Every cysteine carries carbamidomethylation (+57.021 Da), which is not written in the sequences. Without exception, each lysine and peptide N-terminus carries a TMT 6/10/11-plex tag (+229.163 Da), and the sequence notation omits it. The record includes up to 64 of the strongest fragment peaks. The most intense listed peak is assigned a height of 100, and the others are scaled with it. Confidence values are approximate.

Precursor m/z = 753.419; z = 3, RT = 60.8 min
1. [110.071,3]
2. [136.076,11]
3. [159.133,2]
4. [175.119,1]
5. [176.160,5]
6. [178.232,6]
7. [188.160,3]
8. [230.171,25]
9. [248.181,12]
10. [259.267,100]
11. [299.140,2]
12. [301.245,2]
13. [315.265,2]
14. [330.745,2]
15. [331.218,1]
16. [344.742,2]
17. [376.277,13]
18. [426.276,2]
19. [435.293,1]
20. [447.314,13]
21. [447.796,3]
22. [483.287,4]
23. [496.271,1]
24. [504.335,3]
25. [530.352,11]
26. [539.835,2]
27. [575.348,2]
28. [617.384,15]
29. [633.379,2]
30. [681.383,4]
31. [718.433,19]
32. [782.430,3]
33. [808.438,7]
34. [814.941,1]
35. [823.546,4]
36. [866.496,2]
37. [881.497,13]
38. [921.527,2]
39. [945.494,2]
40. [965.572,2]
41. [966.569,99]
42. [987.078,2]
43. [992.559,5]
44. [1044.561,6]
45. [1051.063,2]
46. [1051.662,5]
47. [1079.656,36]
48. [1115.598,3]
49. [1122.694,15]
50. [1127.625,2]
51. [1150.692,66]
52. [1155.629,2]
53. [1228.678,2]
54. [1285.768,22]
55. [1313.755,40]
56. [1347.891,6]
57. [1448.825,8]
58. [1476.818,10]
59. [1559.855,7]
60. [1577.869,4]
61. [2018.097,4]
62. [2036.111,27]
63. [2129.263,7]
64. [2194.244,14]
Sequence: TKYDLAYYTSM(ox)AK (very high)
Theoretical neutral mass: 2257.2273 Da
Backbone bonds with an ion: 11 of 12
Species: Bacillus subtilis
Residues the ladder does not order: S10-M11
Peaks accounted for: Imm-Y (136.076) | cleaved tag (230.171) | b1 (331.218) | b2^2 (344.742) | y1 (376.277) | b3^2 (426.276) | y2 (447.314) | y3-64 (530.352) | y4-64 (617.384) | y4 (681.383) | y5-64 (718.433) | y5 (782.430) | a3 (823.546) | y6-64 (881.497) | y6 (945.494) | b4 (966.569) | y7-64 (1044.561) | a5 (1051.662) | b5 (1079.656) | y8-64 (1115.598) | a6 (1122.694) | b6 (1150.692) | y9-64 (1228.678) | a7 (1285.768) | b7 (1313.755) | a8 (1448.825) | b8 (1476.818) | b9-18 (1559.855) | b9 (1577.869)

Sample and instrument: The sample was prepared from Bacillus subtilis PY79. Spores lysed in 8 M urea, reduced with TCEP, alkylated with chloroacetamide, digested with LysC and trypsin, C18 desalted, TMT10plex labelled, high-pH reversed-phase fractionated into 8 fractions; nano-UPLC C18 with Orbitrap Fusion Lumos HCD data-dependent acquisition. The sample: strain: PY79; material: mature spores; extract: high pH reversed-phase peptide fraction; fraction: 7. Digestion protease: trypsin.